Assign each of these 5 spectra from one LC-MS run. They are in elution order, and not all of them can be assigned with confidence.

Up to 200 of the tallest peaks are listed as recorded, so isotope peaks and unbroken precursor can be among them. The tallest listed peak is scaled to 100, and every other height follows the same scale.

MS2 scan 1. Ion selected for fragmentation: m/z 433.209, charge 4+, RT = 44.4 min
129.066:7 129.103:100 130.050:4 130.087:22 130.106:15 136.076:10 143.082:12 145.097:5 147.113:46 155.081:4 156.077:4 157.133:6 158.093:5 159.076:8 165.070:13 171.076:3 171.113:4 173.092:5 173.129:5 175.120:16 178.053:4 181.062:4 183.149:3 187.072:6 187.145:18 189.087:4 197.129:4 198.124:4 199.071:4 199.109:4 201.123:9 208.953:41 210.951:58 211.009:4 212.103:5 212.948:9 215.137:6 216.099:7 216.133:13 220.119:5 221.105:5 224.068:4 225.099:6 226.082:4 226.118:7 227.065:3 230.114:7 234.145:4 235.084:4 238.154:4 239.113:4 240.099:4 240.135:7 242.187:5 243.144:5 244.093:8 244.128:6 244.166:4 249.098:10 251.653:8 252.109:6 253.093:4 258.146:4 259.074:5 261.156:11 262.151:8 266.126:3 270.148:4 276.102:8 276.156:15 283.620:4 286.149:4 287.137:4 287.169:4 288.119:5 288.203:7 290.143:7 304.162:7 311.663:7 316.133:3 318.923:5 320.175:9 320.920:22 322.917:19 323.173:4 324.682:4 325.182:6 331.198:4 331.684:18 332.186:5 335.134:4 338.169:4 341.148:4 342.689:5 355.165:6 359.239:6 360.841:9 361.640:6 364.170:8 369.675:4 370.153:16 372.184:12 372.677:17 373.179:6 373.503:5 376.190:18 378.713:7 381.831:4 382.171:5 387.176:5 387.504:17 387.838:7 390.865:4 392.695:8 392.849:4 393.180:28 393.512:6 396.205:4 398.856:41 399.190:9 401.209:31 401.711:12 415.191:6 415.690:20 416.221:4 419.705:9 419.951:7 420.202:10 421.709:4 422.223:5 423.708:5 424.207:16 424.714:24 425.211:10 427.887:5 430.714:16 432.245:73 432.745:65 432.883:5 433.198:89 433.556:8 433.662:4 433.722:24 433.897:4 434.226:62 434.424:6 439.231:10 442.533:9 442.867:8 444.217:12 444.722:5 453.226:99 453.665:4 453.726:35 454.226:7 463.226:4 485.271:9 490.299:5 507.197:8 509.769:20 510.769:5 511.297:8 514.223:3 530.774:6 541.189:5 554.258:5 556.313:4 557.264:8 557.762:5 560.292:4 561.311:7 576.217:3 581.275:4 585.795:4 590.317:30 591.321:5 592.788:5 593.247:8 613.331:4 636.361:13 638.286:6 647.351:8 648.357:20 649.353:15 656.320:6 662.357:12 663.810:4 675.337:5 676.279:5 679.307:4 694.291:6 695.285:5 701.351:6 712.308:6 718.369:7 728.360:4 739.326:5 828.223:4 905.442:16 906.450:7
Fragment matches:
175.120	y1
262.151	y2
376.190	y3
561.311	y4
662.357	y5
331.684	y5(2+)
396.205	y6(2+)
424.714	y7(2+)
905.442	y8
453.226	y8(2+)
509.769	y9(2+)
560.292	y10(2+)
266.126	b2
712.308	b7
158.093	y1-NH3
323.173	y5-NH3(2+)
444.217	y8-H2O(2+)
249.098	b2-NH3
225.099	b4-H2O(2+)
507.197	b5-NH3
593.247	b6-H2O
694.291	b7-H2O
695.285	b7-NH3
226.082	int. GGE-H2O
244.093	int. GGE
288.119	int. GET
332.186	y5(2+) isotope
444.722	y8-H2O(2+) isotope
453.726	y8(2+) isotope
454.226	y8(2+) 2nd isotope
906.450	y8 isotope
Candidate sequences:
#1 QHSNGSTIGGETK[Carbamidomethyl]NSR | 0.90

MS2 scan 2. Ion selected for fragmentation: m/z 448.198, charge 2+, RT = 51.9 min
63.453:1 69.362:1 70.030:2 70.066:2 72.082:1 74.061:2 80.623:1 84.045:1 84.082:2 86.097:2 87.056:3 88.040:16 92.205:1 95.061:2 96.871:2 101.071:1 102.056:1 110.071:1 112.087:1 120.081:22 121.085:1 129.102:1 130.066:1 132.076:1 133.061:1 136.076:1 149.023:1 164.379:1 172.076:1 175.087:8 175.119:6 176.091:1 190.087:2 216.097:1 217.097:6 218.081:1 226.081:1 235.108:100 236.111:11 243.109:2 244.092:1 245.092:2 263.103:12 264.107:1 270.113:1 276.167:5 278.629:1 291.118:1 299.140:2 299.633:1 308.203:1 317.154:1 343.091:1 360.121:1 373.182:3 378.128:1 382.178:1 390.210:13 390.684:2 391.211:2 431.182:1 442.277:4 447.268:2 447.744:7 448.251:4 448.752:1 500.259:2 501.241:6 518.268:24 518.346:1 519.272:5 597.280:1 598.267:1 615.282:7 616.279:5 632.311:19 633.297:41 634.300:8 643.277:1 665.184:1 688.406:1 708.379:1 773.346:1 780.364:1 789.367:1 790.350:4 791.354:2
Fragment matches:
175.119	y1
276.167	y2
390.210	y3
518.268	y4
633.297	y5
317.154	y5(2+)
780.364	y6
390.684	y6(2+)
263.103	b2
378.128	b3
373.182	y3-NH3
500.259	y4-H2O
501.241	y4-NH3
615.282	y5-H2O
245.092	b2-H2O
360.121	b3-H2O
88.040	a1
235.108	a2
216.097	int. NT
243.109	int. QN
244.092	int. N[Deamidated]Q
74.061	T immonium
84.045	Q-NH3 immonium
87.056	N immonium
101.071	Q immonium
112.087	R-NH3 immonium
120.081	F immonium
121.085	F immonium isotope
236.111	a2 isotope
264.107	b2 isotope
391.211	y3 isotope
519.272	y4 isotope
634.300	y5 isotope
Candidate sequences:
#1 DFN[Deamidated]QNTR | 0.99

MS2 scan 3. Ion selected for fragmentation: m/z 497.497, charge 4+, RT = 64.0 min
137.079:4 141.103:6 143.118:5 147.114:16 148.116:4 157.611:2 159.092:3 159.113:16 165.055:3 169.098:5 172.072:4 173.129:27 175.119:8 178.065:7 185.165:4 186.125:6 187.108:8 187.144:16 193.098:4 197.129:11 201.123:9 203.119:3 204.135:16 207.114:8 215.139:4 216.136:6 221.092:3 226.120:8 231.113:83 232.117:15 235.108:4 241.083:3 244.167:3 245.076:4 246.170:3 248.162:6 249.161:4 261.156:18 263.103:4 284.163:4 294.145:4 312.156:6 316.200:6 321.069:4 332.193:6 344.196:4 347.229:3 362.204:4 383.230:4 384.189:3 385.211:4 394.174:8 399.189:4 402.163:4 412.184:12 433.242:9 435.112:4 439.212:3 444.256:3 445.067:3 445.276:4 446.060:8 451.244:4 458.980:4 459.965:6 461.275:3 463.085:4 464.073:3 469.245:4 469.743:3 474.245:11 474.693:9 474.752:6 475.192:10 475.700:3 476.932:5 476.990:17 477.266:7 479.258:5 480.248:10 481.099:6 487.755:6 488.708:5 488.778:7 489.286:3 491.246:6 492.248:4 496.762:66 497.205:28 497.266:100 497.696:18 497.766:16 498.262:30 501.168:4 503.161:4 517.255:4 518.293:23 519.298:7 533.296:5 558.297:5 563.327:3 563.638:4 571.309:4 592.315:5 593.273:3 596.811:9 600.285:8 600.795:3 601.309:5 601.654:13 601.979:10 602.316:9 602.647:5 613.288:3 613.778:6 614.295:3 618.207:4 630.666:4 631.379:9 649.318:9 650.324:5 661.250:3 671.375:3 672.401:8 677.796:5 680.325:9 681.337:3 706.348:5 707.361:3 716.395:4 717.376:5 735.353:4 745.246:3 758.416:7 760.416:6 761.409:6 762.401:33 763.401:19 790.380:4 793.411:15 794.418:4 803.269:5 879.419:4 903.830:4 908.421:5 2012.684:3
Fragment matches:
147.114	y1
248.162	y2
347.229	y3
461.275	y4
518.293	y5
631.379	y6
760.416	y7
172.072	b2
908.421	b8
677.796	b12(2+)
148.116	y1 isotope
519.298	y5 isotope
Candidate sequences:
#1 GNHKQDEVSTEELGNVTK picked at isotope +2 | 0.90

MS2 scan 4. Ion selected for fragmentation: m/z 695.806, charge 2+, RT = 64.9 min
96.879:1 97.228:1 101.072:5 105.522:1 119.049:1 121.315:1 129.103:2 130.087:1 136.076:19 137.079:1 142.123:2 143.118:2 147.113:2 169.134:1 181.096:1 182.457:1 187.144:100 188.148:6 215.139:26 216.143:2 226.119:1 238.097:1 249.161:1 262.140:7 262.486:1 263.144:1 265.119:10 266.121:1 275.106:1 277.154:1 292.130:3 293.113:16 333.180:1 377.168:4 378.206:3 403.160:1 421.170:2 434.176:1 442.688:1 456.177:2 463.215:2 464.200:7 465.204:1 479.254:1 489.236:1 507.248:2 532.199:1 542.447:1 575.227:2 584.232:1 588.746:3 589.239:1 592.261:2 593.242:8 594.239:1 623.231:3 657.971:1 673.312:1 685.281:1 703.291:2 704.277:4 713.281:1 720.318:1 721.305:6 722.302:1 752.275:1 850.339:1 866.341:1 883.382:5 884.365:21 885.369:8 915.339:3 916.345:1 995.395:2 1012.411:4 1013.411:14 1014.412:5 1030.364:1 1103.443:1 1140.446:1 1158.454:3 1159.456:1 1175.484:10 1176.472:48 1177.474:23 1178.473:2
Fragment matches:
147.113	y1
262.140	y2
377.168	y3
464.200	y4
593.242	y5
721.305	y6
884.365	y7
442.688	y7(2+)
1013.411	y8
1176.472	y9
588.746	y9(2+)
215.139	b2
378.206	b3
507.248	b4
129.103	y1-H2O
130.087	y1-NH3
575.227	y5-H2O
703.291	y6-H2O
704.277	y6-NH3
434.176	y7-NH3(2+)
995.395	y8-H2O
1158.454	y9-H2O
489.236	b4-H2O
187.144	a2
479.254	a4
249.161	int. IY-CO
265.119	int. YE-CO
275.106	int. YE-H2O
277.154	int. IY
292.130	int. YQ
293.113	int. YE
403.160	int. EYQ-H2O
421.170	int. EYQ
456.177	int. YEY
101.072	Q immonium
136.076	Y immonium
137.079	Y immonium isotope
188.148	a2 isotope
216.143	b2 isotope
263.144	y2 isotope
266.121	int. YE-CO isotope
465.204	y4 isotope
885.369	y7 isotope
1014.412	y8 isotope
1159.456	y9-H2O isotope
1177.474	y9 isotope
1178.473	y9 2nd isotope
Candidate sequences:
#1 TIYEYQESN[Deamidated]DK | 0.99

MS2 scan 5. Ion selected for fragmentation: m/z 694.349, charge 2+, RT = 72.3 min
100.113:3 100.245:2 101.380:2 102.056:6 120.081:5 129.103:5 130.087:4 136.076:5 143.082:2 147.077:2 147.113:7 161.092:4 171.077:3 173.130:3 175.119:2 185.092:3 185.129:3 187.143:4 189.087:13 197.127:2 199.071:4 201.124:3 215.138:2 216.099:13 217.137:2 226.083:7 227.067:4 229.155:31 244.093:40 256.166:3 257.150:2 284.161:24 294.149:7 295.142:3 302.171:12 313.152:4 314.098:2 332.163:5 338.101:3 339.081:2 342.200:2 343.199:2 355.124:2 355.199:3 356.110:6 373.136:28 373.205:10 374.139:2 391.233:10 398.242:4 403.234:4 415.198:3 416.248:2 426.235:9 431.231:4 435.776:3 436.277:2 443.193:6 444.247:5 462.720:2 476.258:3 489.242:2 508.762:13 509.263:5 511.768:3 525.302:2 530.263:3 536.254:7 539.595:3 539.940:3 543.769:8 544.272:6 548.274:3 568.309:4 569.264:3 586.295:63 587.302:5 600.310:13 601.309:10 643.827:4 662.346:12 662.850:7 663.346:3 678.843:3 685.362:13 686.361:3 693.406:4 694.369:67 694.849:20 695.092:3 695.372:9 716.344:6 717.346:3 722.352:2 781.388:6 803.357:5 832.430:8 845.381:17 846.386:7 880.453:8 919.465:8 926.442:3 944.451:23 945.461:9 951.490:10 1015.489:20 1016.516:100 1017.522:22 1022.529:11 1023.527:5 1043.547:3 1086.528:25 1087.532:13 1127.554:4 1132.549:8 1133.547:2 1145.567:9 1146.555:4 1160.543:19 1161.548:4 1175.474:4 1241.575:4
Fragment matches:
147.113	y1
294.149	y2
716.344	y5
845.381	y6
944.451	y7
1015.489	y8
1086.528	y9
543.769	y9(2+)
600.310	y10(2+)
643.827	y11(2+)
189.087	b2
302.171	b3
373.205	b4
444.247	b5
1241.575	b11
129.103	y1-H2O
130.087	y1-NH3
781.388	y6-CH4SO
880.453	y7-CH4SO
926.442	y7-H2O
951.490	y8-CH4SO
1022.529	y9-CH4SO
511.768	y9-CH4SO(2+)
568.309	y10-CH4SO(2+)
171.077	b2-H2O
284.161	b3-H2O
355.199	b4-H2O
426.235	b5-H2O
525.302	b6-H2O
161.092	a2
416.248	a5
662.346	precursor-CH4SO(2+)
256.166	int. IAA
343.199	int. SIAA
102.056	E immonium
544.272	y9(2+) isotope
662.850	precursor-CH4SO(2+) isotope
663.346	precursor-CH4SO(2+) 2nd isotope
717.346	y5 isotope
846.386	y6 isotope
945.461	y7 isotope
1023.527	y9-CH4SO isotope
1087.532	y9 isotope
Candidate sequences:
#1 TSIAAVEDH[Carbamidomethyl]IM[Oxidation]K | 0.45
#2 TSIAAVED[Carbamidomethyl]HIM[Oxidation]K | 0.25
Same sequence; the site is what is uncertain.

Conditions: The sample originates from Saccharomyces cerevisiae. The study asks how nucleocytoplasmic shuttling of the yeast mRNA decay factor Xrn1, imported by the karyopherin Kap120 through two nuclear localization sequences, controls mRNA synthesis and decay. Proteomics runs profile the interactome of FLAG-tagged Xrn1 purified from yeast. Conditions of this sample: treatment: anti-FLAG pull-down (bait Xrn1-FLAG); extract: SDS-PAGE in-gel tryptic digest. Proteins were cut into peptides with trypsin. Precursors were fragmented using HCD; instrument: Q Exactive.